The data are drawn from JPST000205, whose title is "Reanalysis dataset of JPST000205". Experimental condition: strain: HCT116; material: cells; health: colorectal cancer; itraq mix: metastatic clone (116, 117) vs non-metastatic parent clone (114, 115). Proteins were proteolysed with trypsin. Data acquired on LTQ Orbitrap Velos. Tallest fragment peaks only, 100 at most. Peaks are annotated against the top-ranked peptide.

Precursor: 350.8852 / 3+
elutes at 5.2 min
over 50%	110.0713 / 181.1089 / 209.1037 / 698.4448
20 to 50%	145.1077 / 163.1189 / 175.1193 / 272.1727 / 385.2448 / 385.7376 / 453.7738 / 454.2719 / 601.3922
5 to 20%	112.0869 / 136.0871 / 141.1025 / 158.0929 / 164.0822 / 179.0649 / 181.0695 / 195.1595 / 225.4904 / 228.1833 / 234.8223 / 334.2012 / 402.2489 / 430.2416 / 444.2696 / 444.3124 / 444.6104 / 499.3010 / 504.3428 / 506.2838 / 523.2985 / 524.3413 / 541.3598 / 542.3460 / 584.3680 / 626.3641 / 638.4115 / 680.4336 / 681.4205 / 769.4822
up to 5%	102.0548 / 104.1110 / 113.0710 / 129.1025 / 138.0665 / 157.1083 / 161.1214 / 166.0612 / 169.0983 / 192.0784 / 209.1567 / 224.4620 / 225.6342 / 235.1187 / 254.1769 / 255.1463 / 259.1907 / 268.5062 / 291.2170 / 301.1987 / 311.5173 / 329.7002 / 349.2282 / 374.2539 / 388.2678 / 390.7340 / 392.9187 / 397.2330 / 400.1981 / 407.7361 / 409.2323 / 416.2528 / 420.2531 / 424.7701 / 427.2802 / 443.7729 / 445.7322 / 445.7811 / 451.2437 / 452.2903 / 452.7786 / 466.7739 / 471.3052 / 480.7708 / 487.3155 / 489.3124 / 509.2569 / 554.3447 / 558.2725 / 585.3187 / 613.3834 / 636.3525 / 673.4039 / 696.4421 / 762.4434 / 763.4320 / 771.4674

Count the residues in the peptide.
7 residues.

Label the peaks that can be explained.
110.0713 immonium H, 112.0869 immonium R-NH3, 157.1083 y1-H2O, 158.0929 y1-NH3, 175.1193 y1, 225.6342 b3++, 254.1769 a1, 301.1987 y4++, 385.2448 y6++, 427.2802 PGK[iTRAQ4plex] internal, 487.3155 y3-NH3, 504.3428 y3, 584.3680 y4-NH3, 601.3922 y4, 681.4205 y5-NH3, 698.4448 y5, 769.4822 y6

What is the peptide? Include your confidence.
  [iTRAQ4plex]-HAPPGK[iTRAQ4plex]R - 98%

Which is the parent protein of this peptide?
Pre-mRNA-processing factor 6 (PRPF6, O94906), residues 48 to 54.

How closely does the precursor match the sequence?
Since the calculated m/z is 350.8852, the error works out to 0.0 ppm.

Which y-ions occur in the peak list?
y1, y3, y4, y5 and y6.